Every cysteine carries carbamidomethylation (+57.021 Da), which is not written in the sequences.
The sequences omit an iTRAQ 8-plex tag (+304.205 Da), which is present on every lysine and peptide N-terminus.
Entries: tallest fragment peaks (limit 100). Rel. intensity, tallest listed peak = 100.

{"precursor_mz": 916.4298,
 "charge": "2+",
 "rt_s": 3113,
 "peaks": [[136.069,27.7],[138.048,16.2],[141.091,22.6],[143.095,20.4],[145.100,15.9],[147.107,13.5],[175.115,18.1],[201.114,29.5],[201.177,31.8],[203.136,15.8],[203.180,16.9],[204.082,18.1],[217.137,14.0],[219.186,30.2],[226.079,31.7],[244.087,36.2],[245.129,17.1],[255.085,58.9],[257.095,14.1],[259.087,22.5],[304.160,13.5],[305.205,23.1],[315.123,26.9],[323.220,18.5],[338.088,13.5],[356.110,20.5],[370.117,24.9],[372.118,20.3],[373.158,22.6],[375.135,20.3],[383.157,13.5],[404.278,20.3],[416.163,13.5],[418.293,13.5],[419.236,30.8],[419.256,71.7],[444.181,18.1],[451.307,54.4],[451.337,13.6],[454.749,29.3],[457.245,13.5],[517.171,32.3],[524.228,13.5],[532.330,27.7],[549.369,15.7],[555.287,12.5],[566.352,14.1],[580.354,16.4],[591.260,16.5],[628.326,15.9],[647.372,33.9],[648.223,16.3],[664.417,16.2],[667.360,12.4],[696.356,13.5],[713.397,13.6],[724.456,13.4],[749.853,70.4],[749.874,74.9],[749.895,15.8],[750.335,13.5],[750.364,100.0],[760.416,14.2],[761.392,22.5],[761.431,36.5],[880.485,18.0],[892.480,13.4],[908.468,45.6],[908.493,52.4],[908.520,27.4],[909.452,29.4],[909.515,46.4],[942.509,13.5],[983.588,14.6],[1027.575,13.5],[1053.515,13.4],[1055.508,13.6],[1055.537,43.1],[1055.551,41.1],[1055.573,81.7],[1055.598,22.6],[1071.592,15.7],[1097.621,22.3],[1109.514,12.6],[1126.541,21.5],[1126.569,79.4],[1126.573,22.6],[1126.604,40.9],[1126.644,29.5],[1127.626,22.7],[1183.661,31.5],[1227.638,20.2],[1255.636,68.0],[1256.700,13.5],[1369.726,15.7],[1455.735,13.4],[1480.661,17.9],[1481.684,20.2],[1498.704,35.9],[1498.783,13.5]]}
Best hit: NIDNFFAENEMLA 90%
Modified residues: only the fixed ones; Mass error: -17.2 ppm; Intensity explained: 15%; Protein's organism: Arachis hypogaea; Cleavage: one end was not made by the enzyme
Fragment matches: 203.14 = y2, 419.26 = b1, 532.33 = b2, 647.37 = b3, 908.47 = b5, 1055.55 = b6, 1126.57 = b7, 1255.64 = b8, 1481.68 = b10-17, 1498.70 = b10

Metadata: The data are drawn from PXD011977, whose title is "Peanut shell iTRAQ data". Origin (species): Arachis hypogaea. Conditions of this sample: run type: fraction series; material: shell; extract: high-pH reversed-phase peptide fraction; itraq channels: mixed treatment conditions. Proteins were proteolysed with trypsin. What were the spectra measured on? TripleTOF 5600.